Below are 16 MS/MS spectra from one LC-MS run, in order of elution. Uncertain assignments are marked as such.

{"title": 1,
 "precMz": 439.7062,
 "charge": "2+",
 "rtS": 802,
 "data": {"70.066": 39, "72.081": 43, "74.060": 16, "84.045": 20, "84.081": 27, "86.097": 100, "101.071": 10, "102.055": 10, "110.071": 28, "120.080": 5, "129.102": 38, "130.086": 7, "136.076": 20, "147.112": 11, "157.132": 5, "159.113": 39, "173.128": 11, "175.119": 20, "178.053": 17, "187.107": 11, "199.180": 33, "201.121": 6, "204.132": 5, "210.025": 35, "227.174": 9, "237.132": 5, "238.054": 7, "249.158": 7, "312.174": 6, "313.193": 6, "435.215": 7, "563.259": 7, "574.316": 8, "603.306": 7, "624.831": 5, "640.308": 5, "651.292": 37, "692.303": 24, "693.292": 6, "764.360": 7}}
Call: SVEEVC(cam)R
Assignment confidence: weak
Ions assigned:
ion	m/z
imm(V)	72.081
a2+	159.113
y5+	692.303
y1+	175.119
imm(E-H2O)	84.045
b2+	187.107
imm(E)	102.055
y4+	563.259

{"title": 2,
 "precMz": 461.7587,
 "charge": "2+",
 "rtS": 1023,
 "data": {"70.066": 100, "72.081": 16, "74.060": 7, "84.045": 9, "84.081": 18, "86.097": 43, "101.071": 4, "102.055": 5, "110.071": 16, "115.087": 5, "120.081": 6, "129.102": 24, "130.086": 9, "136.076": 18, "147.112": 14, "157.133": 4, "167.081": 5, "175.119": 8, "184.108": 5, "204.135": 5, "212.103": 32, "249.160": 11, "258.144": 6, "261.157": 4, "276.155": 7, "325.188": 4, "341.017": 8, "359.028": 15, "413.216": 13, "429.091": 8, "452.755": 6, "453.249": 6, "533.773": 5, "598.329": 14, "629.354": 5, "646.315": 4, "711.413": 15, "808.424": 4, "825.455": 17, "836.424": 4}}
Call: PNLGKHEK
Assignment confidence: very strong
Error: -0.4 ppm | Intensity explained: 73% | Taxon: Homo sapiens
Ions assigned:
ion	m/z
imm(P)	70.066
imm(L/I)	86.097
b2+	212.103
y1-H2O+	129.102
imm(K-NH3)	84.081
y7+	825.455
imm(H)	110.071
y6+	711.413
y5+	598.329
y1+	147.112
y3+	413.216
imm(E-H2O)	84.045
y1-NH3+	130.086
y2+	276.155
y2-H2O+	258.144
p-NH3++	453.249
p-H2O++	452.755
b6-H2O+	629.354
a2+	184.108
imm(E)	102.055
y7-NH3+	808.424
b3+	325.188

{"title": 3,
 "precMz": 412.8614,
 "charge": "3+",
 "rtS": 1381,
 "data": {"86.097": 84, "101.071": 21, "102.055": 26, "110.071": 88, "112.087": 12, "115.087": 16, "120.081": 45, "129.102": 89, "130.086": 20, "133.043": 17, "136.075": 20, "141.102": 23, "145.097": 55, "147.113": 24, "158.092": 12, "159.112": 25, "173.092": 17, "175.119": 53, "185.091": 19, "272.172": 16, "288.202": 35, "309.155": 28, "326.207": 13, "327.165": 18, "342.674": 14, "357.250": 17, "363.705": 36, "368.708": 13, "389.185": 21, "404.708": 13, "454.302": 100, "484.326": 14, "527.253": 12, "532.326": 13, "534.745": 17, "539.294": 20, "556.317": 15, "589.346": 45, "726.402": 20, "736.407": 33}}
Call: APDGC(cam)PDHVLR
Assignment confidence: weak
Ions assigned:
ion	m/z
imm(H)	110.071
imm(L/I)	86.097
y1+	175.119
y2+	288.202
y6+	736.407
a2+	141.102
y10+++	389.185
imm(C(cam))	133.043
y9++	534.745
y6++	368.708
imm(R-NH3)	112.087
y1-NH3+	158.092

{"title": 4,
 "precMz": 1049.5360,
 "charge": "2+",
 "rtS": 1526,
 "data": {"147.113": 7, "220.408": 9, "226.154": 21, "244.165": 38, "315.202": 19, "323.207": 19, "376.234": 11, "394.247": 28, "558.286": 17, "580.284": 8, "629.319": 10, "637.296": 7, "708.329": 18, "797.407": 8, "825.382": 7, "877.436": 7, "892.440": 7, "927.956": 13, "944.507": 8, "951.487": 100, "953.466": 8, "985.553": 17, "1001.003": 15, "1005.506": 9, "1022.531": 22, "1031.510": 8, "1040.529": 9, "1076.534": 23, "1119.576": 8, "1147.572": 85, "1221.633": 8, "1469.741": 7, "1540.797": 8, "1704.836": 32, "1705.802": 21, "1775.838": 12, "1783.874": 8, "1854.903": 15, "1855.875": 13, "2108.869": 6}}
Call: PPKAPEQEQAAPGPAAGGEAPK
Assignment confidence: very strong
Error: +4.0 ppm | Intensity explained: 81% | Taxon: Homo sapiens
Ions assigned:
ion	m/z
y11+	951.487
b11+	1147.572
y2+	244.165
y18+	1704.836
b4+	394.247
b10+	1076.534
y12+	1022.531
y2-H2O+	226.154
b3+	323.207
y3+	315.202
y6+	558.286
b20+	1854.903
y21++	1001.003
b20++	927.956
y19+	1775.838
b4-H2O+	376.234
y7+	629.319
p-H2O++	1040.529
b9+	1005.506
b16+	1540.797
y14+	1221.633
b19+	1783.874
y9+	797.407
a11+	1119.576
b8+	877.436
b19++	892.440
b15+	1469.741
y1+	147.113

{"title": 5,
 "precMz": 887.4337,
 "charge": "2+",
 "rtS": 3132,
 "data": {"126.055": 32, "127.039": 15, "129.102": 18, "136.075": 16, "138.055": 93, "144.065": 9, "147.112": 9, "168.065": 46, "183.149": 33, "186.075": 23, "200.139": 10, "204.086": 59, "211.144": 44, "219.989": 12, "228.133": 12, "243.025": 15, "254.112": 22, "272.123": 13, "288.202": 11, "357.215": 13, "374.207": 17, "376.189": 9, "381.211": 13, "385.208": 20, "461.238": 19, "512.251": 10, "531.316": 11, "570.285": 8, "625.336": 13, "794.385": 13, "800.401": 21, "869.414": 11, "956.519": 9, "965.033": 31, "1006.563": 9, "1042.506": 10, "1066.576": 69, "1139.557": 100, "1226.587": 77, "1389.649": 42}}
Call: SSPLYSPTFSDSTSAVK
Assignment confidence: very strong
Error: +3.4 ppm | Intensity explained: 41% | Taxon: Homo sapiens
Ions assigned:
ion	m/z
y11+	1139.557
y12+	1226.587
y13+	1389.649
b3-H2O+	254.112
y15++	800.401
b4+	385.208
SPLY internal	461.238
y1-H2O+	129.102
PLY internal	374.207
imm(Y)	136.075
a4+	357.215
b3+	272.123
y8+	794.385
y10+	1042.506
y1+	147.112
y11++	570.285

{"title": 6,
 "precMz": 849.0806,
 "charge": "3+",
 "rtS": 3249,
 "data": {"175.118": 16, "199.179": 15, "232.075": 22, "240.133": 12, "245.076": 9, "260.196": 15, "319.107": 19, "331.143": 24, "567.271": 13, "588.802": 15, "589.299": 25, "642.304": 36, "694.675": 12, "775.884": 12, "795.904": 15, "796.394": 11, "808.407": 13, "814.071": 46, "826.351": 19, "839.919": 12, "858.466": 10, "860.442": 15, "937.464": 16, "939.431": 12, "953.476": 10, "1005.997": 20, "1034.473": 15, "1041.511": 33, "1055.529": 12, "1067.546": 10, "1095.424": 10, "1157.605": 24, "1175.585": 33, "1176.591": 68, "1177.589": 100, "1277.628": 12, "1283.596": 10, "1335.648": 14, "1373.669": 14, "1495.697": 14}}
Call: AC(cam)VVHGSDLKDM(cam)TSEQLDEILK
Assignment confidence: very weak
Ions assigned:
ion	m/z
y20++	1157.605
b3+	331.143
b2+	232.075
b8+	826.351
y2+	260.196
y14++	860.442
b5+	567.271
b9+	939.431
b10+	1067.546

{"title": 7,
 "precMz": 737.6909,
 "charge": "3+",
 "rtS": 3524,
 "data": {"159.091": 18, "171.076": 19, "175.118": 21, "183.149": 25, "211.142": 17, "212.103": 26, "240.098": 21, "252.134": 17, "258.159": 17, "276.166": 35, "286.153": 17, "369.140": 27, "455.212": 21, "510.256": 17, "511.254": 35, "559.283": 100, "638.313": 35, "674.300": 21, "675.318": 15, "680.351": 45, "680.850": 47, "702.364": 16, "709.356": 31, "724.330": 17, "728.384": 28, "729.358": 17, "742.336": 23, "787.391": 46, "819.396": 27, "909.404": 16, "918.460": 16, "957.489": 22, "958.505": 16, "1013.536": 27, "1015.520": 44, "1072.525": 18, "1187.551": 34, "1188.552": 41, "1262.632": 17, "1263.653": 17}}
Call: no reliable match

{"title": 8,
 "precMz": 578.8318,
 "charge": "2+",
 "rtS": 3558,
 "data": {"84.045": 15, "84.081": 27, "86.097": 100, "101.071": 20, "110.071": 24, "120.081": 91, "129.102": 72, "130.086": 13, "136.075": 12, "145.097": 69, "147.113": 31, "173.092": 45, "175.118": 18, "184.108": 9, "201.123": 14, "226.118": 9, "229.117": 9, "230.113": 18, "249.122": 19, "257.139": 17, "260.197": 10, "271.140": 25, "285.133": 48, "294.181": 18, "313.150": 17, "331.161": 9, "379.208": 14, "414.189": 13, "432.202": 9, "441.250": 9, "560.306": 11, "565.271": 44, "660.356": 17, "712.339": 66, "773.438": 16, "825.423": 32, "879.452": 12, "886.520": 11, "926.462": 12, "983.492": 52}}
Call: (cam)-VNILGEVVEK
Assignment confidence: weak
Ions assigned:
ion	m/z
imm(L/I)	86.097
a1+	129.102
y1+	147.113
imm(K-NH3)	84.081
b2+	271.140
y6+	660.356
y7+	773.438
imm(E-H2O)	84.045
y1-NH3+	130.086
y8+	886.520

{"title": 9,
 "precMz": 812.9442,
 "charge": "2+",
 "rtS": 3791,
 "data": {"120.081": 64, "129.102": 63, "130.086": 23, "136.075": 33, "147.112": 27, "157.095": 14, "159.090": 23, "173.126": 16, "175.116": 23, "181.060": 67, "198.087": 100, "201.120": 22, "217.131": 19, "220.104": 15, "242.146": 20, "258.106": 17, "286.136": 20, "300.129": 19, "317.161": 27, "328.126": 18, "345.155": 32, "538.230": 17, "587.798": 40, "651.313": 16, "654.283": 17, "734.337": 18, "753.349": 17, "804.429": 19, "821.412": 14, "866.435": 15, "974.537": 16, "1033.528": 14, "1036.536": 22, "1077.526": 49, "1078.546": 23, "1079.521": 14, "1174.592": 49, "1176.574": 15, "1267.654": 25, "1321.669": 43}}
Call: (cam)-GGQTHLGLPVFNTVK
Assignment confidence: very weak
Could also be: GGQTH(cam)LGLPVFNTVK (very weak)
The fragments leave the site open.
Ions assigned (first sequence):
ion	m/z
imm(F)	120.081
y1-H2O+	129.102
y1+	147.112
y1-NH3+	130.086
b3+	300.129
p-NH3++	804.429
b5+	538.230
y9+	974.537
b6+	651.313
b8+	821.412

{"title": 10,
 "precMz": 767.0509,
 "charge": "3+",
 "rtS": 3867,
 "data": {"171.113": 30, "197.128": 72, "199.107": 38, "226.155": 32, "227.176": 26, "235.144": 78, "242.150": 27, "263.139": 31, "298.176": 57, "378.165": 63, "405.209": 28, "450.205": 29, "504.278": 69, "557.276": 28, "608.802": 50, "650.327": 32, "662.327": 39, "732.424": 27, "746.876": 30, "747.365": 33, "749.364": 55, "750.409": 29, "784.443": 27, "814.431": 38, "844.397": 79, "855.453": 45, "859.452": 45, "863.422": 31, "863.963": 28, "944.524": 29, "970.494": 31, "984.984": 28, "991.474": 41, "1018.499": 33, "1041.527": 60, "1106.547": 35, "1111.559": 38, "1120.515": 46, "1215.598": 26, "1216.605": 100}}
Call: YVDVPKPGM(cam)DVADAYVTFVR
Assignment confidence: very weak
Could also be: YVDVPK(cam)PGMDVADAYVTFVR (very weak)
The fragments leave the site open.
Ions assigned (first sequence):
ion	m/z
a2+	235.144
b3+	378.165
y9+	1041.527
b14-H2O++	749.364
y15++	863.422
y8+	970.494
b2+	263.139
y6+	784.443

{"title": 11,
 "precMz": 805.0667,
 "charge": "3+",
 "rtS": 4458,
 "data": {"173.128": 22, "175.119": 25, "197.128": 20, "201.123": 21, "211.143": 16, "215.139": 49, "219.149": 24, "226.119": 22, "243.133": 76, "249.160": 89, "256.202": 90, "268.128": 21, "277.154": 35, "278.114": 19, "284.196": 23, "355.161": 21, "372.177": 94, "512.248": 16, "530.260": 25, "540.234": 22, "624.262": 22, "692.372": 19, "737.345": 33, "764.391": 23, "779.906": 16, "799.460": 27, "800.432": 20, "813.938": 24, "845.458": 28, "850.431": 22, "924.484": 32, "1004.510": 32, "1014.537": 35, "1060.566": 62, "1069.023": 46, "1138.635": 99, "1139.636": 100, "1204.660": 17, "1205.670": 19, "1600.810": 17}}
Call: YLEC(cam)SALQ(deam)QDGVKEVFAEAVR
Assignment confidence: weak
Could also be: YLEC(cam)SALQQ(deam)DGVKEVFAEAVR (weak)
The fragments leave the site open.
Ions assigned (first sequence):
ion	m/z
a2+	249.160
y19++	1069.023
b2+	277.154
y18++	1004.510
y17++	924.484
y15++	845.458
y1+	175.119
y11+ iso1	1205.670
y6+	692.372
y11+	1204.660
y14-H2O++	779.906

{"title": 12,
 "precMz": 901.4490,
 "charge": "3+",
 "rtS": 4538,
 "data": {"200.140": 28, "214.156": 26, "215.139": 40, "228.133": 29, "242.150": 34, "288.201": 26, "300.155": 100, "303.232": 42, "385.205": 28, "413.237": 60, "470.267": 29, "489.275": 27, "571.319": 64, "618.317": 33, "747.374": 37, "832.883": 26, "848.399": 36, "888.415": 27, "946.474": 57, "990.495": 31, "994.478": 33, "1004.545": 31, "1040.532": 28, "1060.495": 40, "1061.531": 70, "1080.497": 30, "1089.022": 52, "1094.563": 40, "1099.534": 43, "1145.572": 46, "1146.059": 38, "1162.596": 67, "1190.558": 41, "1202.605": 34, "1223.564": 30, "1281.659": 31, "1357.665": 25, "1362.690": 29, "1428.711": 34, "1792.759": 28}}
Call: AVELLGDIVQNC(cam)SLEDSQIEK(cam)ER
Assignment confidence: very weak
Could also be: AVELLGDIVQNC(cam)SLEDSQIEKE(cam)R (very weak)
The fragments leave the site open.
Ions assigned (first sequence):
ion	m/z
b3+	300.155
y8+	1061.531
b4+	413.237
y18++	1089.022
y19++	1145.572
y9+	1190.558
y17++	1060.495
y16-NH3++	994.478
y4+	618.317
y18-NH3++	1080.497
GDIV internal	385.205
y3+	489.275
y13++	832.883

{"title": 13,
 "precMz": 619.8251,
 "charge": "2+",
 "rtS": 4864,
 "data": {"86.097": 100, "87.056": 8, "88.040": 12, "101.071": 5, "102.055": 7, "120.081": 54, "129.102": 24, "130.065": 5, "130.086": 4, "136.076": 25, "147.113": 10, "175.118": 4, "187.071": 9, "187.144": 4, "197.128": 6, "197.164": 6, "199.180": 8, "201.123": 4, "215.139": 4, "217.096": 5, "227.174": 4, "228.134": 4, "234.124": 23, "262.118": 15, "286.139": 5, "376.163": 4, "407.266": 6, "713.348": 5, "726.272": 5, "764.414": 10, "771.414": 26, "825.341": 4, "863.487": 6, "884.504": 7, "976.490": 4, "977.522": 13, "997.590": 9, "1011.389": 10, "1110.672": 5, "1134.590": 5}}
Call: NFNVDEIFLK
Assignment confidence: very strong
Error: +1.1 ppm | Intensity explained: 62% | Taxon: Homo sapiens
Ions assigned:
ion	m/z
imm(L/I)	86.097
imm(F)	120.081
y1-H2O+	129.102
a2+	234.124
b2+	262.118
y8+	977.522
imm(D)	88.040
y1+	147.113
y6+	764.414
a1+	87.056
imm(E)	102.055
y3+	407.266
y7+	863.487
y1-NH3+	130.086
b3+	376.163

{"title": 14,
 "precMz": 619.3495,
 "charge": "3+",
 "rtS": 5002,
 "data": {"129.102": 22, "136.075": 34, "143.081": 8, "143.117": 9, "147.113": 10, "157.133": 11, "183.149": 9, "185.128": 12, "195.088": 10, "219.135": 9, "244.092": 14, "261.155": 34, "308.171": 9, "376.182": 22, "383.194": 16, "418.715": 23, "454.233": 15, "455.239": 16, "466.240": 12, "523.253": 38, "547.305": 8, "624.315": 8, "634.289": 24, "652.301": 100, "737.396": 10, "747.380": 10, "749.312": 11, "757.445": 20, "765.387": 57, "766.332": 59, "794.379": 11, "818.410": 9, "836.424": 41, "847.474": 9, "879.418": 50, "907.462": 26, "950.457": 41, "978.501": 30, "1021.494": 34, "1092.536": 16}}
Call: (cam)-IHFPLVTYAPIISAEK
Assignment confidence: very weak
Could also be: IH(cam)FPLVTYAPIISAEK (very weak)
The fragments leave the site open.
Ions assigned (first sequence):
ion	m/z
imm(Y)	136.075
y1-H2O+	129.102
y7+	757.445
b3+	455.239
y1+	147.113
b7-H2O+	847.474
a1+	143.117
b2+	308.171
y5+	547.305

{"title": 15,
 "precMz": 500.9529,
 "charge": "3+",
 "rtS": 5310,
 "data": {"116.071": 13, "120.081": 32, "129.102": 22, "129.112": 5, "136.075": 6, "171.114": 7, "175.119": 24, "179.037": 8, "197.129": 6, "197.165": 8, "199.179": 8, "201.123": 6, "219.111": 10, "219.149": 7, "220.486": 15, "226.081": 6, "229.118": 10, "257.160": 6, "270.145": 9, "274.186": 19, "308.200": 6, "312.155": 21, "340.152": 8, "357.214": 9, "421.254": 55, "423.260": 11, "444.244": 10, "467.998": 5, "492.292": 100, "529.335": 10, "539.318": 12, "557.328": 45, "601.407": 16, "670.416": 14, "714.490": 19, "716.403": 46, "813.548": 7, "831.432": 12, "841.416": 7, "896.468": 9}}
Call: KVESLLDE(-h2o)LAFVR
Assignment confidence: moderate
Could also be: KVESLLD(-h2o)ELAFVR (very weak)
The fragments leave the site open.
Taxon: Homo sapiens
Ions assigned (first sequence):
ion	m/z
y4+	492.292
y3+	421.254
y6+	716.403
b5+	557.328
imm(F)	120.081
y1+	175.119
y2+	274.186
b6+	670.416
b5-H2O+	539.318
y7+	831.432
b4+	444.244
AF internal	219.111
a5+	529.335
VE internal	229.118
b8+	896.468
b3+	357.214
LDE(-h2o) internal	340.152
y2-NH3+	257.160
SL internal	201.123
imm(R)	129.112

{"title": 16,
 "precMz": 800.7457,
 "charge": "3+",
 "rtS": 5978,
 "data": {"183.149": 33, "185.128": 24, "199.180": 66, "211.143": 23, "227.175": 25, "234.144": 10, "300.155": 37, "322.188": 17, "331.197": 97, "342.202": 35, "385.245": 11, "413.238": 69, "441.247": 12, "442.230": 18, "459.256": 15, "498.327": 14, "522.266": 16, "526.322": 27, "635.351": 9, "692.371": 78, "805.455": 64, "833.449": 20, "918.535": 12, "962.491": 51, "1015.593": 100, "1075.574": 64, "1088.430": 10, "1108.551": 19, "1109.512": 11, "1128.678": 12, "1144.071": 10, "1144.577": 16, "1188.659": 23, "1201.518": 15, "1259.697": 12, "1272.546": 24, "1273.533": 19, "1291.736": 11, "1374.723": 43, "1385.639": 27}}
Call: IAN(deam)DNSLNHEYLPILGLAEFR
Assignment confidence: moderate
Could also be: IANDN(deam)SLNHEYLPILGLAEFR (very weak); IANDNSLN(deam)HEYLPILGLAEFR (very weak)
The fragments leave the site open.
Taxon: Homo sapiens
Ions assigned (first sequence):
ion	m/z
y9+	1015.593
y6+	692.371
y7+	805.455
b3+	300.155
b12+	1385.639
b11+	1272.546
b2+	185.128
y19++	1108.551
y2+	322.188
y4+	522.266
y20++ iso1	1144.577
y8+	918.535
y10+	1128.678
y11+	1291.736
y20++	1144.071
y5+	635.351

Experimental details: Sample species: Homo sapiens. Protease used: trypsin. Tandem mass spectra were obtained on Q Exactive HF by means of HCD fragmentation.